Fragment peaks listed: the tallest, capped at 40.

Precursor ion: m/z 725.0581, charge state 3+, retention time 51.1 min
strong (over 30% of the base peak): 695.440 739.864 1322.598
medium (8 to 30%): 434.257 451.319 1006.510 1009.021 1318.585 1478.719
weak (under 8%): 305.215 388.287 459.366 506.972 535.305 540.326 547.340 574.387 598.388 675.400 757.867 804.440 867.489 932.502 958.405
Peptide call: (+304.21)-ELQEQMSRGDPFK(+304.21)
Confidence: 0.99
Other contenders: nothing close
Mods: a TMTpro tag on the N-terminus and a TMTpro tag on K13
Elemental formula: C82[13C]14H155N21[15N]4O29S
Theoretical neutral mass: 2172.1494 Da
Mass error: +1.4 ppm
Cleavages seen: 9 of 12
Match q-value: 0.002
From protein: eIF5-mimic protein 2 (BZW1, Q7L1Q6)
Position in protein: 260-272
Protein's organism: Homo sapiens
Precursor neutral mass: 2172.152 Da
Residues the ladder does not order: M6-R8, G9-D10
Labelled peaks:
y3	695.44
b10++	739.86
b10	1478.72
y1	451.32
b1	434.26
b5	932.50
b4	804.44
b3	675.40
whole tag	305.22
y5	867.49
b2	547.34
y2	598.39

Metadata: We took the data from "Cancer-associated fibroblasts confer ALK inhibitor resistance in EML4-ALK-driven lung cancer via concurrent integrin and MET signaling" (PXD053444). The analysed material came from Homo sapiens. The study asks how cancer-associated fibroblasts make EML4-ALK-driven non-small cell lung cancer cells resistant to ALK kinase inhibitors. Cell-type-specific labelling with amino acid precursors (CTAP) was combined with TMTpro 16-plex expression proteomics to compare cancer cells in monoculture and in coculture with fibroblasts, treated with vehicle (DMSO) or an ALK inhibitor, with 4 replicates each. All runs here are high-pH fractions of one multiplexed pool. Urea lysis, reduction/alkylation, Lys-C digestion, TMTpro 16-plex labelling, pooling, high-pH reversed-phase fractionation into 24 concatenated fractions; nanoLC C18 120-min gradient, Q Exactive HF-X, top-20 DDA. Recorded for this sample: run type: fraction series; extract: whole proteome (no phospho-enrichment); tmt channels: vehicle (DMSO) or ALK inhibitor (AL1), monoculture or coculture with fibroblasts, 4 replicates each; fraction: 13.